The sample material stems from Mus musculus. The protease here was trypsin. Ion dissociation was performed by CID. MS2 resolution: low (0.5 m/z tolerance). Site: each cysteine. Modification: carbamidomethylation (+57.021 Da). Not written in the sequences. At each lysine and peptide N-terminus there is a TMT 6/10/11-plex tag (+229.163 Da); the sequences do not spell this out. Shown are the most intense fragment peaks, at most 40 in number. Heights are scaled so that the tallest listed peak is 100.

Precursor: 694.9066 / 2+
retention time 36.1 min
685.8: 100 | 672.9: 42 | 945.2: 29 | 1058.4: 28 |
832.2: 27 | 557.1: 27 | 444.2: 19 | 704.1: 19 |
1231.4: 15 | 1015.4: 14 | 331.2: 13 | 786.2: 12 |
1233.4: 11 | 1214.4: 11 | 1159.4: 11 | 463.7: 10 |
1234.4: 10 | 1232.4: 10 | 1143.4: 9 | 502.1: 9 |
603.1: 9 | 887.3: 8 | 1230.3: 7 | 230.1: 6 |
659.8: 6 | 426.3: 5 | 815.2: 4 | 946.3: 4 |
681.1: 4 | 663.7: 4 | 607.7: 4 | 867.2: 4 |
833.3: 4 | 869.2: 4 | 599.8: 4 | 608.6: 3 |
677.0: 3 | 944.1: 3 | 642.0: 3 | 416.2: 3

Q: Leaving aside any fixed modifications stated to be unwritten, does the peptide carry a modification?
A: None.

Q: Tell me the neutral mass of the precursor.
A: The value is 1387.799 Da, the product of (m/z − 1.00728) and 2.

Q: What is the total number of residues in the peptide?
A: It contains 11 residues.

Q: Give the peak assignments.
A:
502.1 y(5)+
603.1 y(6)+ +T
704.1 y(7)+ +T
832.2 y(8)+ +Q
945.2 y(9)+ +L
1058.4 y(10)+ +L
331.2 b(1)+ +T
444.2 b(2)+ +L
557.1 b(3)+ +L
786.2 b(5)+ +QT
887.3 b(6)+ +T
1015.4 b(8)+ +GA
1143.4 b(9)+ +Q
1214.4 b(10)+ +A
815.2 y(8)-NH3+
426.3 b(2)-H2O+
869.2 b(6)-H2O+
416.2 a(2)+
685.8 precursor-H2O++
833.3 y(8)+ iso1
946.3 y(9)+ iso1

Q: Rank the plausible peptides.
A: TLLQTTGAQAR (confidence 99%)

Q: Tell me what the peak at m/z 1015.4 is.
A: Identity of m/z 1015.4: b(8)+ - the first 8 residues (TLLQTTGA), charge 1+.

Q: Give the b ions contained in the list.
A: b1, b2, b3, b5, b6, b8, b9 and b10.

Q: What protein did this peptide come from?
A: DDHD domain containing 1 (Ddhd1, F8WIJ5), residues 183 to 193.

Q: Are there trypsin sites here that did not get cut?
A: None were missed.